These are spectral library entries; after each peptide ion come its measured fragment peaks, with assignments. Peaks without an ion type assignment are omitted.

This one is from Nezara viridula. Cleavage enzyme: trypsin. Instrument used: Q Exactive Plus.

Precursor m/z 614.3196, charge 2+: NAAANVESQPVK
101.071 <11> <immonium Q>
102.055 <8> <immonium E>
129.103 <14> <y1-H2O>
143.081 <11> <internal AA>
147.112 <33> <y1>
158.092 <65> <a2>
169.061 <14> <b2-NH3>
186.087 <100> <b2>
240.097 <10> <b3-NH3>
257.124 <66> <b3>
343.232 <34> <y3>
558.322 <16> <y5>
687.364 <46> <y6>
786.436 <12> <y7>
900.474 <33> <y8>
971.515 <62> <y9>
1042.548 <54> <y10>
Match confidence: confident

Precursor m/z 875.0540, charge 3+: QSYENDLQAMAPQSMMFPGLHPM
247.111 <37> <y2>
295.139 <29> <internal PQS-H2O>
313.150 <30> <internal PQS>
343.162 <16> <internal NDL>
384.171 <19> <y3>
405.226 <33> <internal PGLH>
444.191 <9> <internal PQSM>
554.282 <20> <y5>
651.327 <100> <y6>
686.812 <64> <y12^2+>
720.248 <23> <b6-NH3>
737.270 <30> <b6>
798.399 <47> <y7>
833.334 <17> <b7-NH3>
850.360 <17> <b7>
929.438 <28> <y8>
1031.448 <21> <b9-H2O>
1032.436 <26> <b9-NH3>
1049.454 <30> <b9>
1060.474 <18> <y9>
1147.503 <38> <y10>
1234.509 <9> <b11-NH3>
1251.528 <27> <b11>
1372.625 <73> <y12>
Match confidence: confident

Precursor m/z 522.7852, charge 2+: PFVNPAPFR
120.081 <17> <immonium F>
175.119 <13> <y1>
212.102 <2> <internal NP>
214.119 <4> <internal VN>
217.133 <94> <a2>
219.148 <5> <internal FV-CO>
245.128 <100> <b2>
247.144 <4> <internal FV>
294.168 <4> <y5^2+>
344.196 <21> <b3>
361.186 <4> <internal FVN>
402.209 <9> <y3-NH3>
413.218 <5> <internal PAPF>
419.241 <9> <y3>
430.244 <6> <a4>
441.212 <4> <b4-NH3>
458.239 <16> <b4>
490.279 <8> <y4>
570.304 <2> <y5-NH3>
587.329 <94> <y5>
684.348 <6> <y6-NH3>
701.371 <61> <y6>
800.439 <69> <y7>
947.508 <24> <y8>
Match confidence: confident